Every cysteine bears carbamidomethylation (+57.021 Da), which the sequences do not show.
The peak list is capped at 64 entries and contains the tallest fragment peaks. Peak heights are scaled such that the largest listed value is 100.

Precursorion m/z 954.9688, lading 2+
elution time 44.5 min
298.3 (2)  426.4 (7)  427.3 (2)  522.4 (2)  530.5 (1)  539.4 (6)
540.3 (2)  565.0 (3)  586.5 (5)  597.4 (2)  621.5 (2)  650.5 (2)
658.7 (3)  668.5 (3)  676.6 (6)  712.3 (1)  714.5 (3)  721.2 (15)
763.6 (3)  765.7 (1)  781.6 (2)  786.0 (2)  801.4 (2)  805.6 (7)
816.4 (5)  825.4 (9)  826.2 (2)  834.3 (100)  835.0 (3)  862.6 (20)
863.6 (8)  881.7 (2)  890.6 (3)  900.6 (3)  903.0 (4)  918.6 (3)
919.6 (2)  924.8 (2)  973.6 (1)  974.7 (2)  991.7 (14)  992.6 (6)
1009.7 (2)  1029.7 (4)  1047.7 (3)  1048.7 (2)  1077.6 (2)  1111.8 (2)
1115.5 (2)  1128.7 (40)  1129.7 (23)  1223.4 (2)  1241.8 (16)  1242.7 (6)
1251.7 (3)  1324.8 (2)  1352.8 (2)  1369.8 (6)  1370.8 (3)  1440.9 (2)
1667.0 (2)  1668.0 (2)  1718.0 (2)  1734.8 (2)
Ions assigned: 530.5 = y4, 658.7 = y5 +Q, 805.6 = y6 +F, 862.6 = y7 +G, 991.7 = y8 +E, 1128.7 = y9 +H, 565.0 = y9 2+, 1241.8 = y10 +I, 1369.8 = y11 +Q, 1440.9 = y12 +A, 721.2 = y12 2+, 1667.0 = y14 +PE, 834.3 = y14 2+, 668.5 = b6, 781.6 = b7 +I, 918.6 = b8 +H, 1047.7 = b9 +E, 1251.7 = b11 +GF, 973.6 = y8-H2O, 974.7 = y8-NH3, 1352.8 = y11-NH3, 676.6 = y11-H2O 2+, 522.4 = b5-H2O, 763.6 = b7-H2O, 900.6 = b8-H2O, 1029.7 = b9-H2O, 1718.0 = b15-NH3, 825.4 = y14-H2O 2+ or y14-NH3 2+, 863.6 = y7 iso1, 919.6 = b8 iso1, 992.6 = y8 iso1, 1048.7 = b9 iso1, 1129.7 = y9 iso1, 1242.7 = y10 iso1, 1370.8 = y11 iso1, 1668.0 = y14 iso1
Possible sequences:
- EIPEAQIHEGFQELLR (prob. 99%)
PTMs: none
Chemical formula: C85H133N23O27
Precursor mass error: -26.7 ppm
Matched intensity: 82%
Backbone bonds with an ion: 10 of 15
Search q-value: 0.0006
Taxon: Homo sapiens
Observed mass: 1907.923 Da
Cleavage: one end was not made by the enzyme
Residues the ladder does not order: E1-I2, P3-E4, E13-R16

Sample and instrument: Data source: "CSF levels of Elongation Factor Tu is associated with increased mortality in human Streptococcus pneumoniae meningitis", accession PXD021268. Organism: Homo sapiens. Proteolysis was carried out with trypsin. Acquisition: CID on LTQ Orbitrap. Low-resolution MS/MS; allow 0.5 m/z on fragment masses.